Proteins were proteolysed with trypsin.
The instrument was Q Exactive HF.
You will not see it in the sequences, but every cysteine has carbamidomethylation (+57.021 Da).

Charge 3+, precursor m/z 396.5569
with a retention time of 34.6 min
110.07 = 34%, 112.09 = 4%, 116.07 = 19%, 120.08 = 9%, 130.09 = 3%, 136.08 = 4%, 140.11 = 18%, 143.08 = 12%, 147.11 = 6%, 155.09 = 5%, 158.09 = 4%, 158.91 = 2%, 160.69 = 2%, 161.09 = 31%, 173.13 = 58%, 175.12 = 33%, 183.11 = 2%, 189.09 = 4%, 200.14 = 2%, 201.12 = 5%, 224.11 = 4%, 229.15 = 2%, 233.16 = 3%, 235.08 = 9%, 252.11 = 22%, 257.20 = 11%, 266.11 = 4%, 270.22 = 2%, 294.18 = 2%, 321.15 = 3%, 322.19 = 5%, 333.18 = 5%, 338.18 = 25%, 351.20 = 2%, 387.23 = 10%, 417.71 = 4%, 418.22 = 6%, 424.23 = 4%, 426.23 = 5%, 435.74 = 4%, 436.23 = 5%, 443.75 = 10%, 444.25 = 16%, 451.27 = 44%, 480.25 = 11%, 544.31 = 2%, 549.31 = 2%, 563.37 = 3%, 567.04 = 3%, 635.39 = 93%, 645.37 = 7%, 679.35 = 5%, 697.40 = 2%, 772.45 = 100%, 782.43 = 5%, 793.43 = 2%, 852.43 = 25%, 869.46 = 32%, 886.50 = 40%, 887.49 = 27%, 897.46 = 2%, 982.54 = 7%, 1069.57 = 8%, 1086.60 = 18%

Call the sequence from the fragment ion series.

Precursor m/z 396.5569 at 3+ works out to 1186.649 Da neutral mass.

The y series is read from the C-terminus and starts from water plus a proton (19.018):
y1 175.12: +156.10 = R
y2 338.18: +163.06 = Y
y3 451.27: +113.09 = L/I
y 635.39: +184.12 = perhaps A + L/I (order unknown)
y 772.45: +137.06 = H
y 886.50: +114.05 = N
y 1086.60: +200.10 = perhaps L/I + S, or T + V (order unknown)
Going from the last y ion to the whole peptide (MH+): 101.06 = T

These steps get as far as T{200.10}NH{184.12}LYR, leaving the gaps open. L = Leu or Ile.

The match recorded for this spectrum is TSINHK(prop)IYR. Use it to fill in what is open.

Gap 200.10 -> SI (200.116)
Gap 184.12 -> K(prop) (184.121)
Its calculated mass is 1186.646 Da, and the precursor gives 1186.649.

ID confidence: fairly confident, 90%
Labelled peaks:
m/z 110.07: immonium H
m/z 112.09: immonium R-NH3
m/z 136.08: immonium Y
m/z 158.09: y1-NH3+
m/z 161.09: a2+
m/z 173.13: int(SI-CO)
m/z 175.12: y1+
m/z 183.11: int(SI-H2O)
m/z 189.09: b2+
m/z 201.12: int(SI)
m/z 224.11: int(NH-CO)
m/z 252.11: int(NH)
m/z 321.15: y2-NH3+
m/z 322.19: int(HK(prop))
m/z 338.18: y2+
m/z 436.23: int(NHK(prop))
m/z 443.75: y6++
m/z 451.27: y3+
m/z 549.31: int(INHK(prop))
m/z 635.39: y4+
m/z 772.45: y5+
m/z 869.46: y6-NH3+
m/z 886.50: y6+
m/z 982.54: y7-NH3+
m/z 1069.57: y8-NH3+
m/z 1086.60: y8+